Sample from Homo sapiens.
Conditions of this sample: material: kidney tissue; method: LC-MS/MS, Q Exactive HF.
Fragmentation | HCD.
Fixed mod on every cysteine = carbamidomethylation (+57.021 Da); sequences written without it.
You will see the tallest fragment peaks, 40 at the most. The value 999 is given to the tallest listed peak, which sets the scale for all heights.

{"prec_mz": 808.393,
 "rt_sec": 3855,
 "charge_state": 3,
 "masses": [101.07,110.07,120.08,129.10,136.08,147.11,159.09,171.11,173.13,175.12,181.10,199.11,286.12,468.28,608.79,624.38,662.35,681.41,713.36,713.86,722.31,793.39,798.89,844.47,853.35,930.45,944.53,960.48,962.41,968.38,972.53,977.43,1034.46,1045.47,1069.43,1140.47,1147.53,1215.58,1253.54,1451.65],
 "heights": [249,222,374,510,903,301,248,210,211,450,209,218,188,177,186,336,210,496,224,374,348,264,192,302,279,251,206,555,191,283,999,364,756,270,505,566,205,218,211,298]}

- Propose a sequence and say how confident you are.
  RIPSAVGYQPTLATDMGTMQ[Deamidated]ER 99%

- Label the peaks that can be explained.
  m/z 972.53: b9
m/z 136.08: imm. Y
m/z 1140.47: y10
m/z 1069.43: y9
m/z 681.41: b7
m/z 175.12: y1
m/z 722.31: y6
m/z 624.38: b6
m/z 844.47: b8
m/z 1451.65: y13
m/z 968.38: y8
m/z 853.35: y7
m/z 101.07: imm. Q
m/z 199.11: internal-PT
m/z 1253.54: y11
m/z 171.11: internal-AV
m/z 181.10: internal-PT-H2O
m/z 944.53: a9